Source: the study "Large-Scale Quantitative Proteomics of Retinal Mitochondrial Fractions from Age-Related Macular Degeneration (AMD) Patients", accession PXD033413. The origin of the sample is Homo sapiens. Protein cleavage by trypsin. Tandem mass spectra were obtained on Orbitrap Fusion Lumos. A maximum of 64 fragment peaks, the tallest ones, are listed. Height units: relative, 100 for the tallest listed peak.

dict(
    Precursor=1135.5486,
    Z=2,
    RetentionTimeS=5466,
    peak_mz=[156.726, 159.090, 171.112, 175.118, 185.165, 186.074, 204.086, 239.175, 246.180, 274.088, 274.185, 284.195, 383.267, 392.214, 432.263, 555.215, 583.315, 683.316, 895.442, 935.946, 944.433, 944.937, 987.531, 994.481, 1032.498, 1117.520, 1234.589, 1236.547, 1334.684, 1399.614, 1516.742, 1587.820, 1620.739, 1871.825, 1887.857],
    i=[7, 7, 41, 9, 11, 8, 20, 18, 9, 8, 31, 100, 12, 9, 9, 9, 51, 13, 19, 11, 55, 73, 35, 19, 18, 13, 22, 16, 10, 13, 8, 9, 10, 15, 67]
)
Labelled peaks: y1 = 175.12, y2 = 274.19, y5 = 583.32, y9 = 987.53, y14 = 1516.74, b6 = 683.32, imm(W) = 159.09
Peptide call: [-17.0265]-QLSWNAANATQDPGHLPPDVR - probable
Modifications: cyclisation to pyroglutamate on the N-terminus | Molecular formula: C99H148N30O32 | Precursor error: -2.2 ppm | Share of listed intensity explained: 20% | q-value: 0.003 | Protein: G-protein-signaling modulator 1 (GPSM1, Q86YR5) | Protein positions: 162-182 | Species: Homo sapiens | Order taken from the database: Q1-A6, N8-D12, P13-L16, P17-D19